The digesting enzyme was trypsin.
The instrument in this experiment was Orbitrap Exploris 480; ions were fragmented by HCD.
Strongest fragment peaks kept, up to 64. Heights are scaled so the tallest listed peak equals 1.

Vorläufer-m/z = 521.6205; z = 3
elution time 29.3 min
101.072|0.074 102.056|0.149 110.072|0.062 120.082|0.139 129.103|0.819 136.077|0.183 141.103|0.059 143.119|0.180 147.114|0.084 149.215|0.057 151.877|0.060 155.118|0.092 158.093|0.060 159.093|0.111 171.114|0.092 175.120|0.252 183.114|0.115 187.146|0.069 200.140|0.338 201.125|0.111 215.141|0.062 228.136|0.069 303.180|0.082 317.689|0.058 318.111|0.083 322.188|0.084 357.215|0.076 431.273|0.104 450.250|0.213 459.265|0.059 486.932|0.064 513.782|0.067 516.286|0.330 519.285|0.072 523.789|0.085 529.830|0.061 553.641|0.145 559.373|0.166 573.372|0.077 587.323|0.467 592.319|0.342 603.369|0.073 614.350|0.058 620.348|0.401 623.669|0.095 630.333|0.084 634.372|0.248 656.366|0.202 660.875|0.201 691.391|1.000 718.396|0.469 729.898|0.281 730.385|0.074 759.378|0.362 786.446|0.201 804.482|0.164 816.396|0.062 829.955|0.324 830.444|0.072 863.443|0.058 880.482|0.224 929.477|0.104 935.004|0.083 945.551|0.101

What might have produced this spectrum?
LKDMAAELGIAQFR (0.99)

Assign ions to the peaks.
101.072 immonium Q, 102.056 immonium E, 120.082 immonium F, 158.093 y1-NH3, 175.120 y1, 317.689 y5(2+), 318.111 internal DMA, 322.188 y2, 357.215 b3, 450.250 y3, 630.333 b6, 634.372 y5, 691.391 y6, 759.378 b7, 804.482 y7, 929.477 b9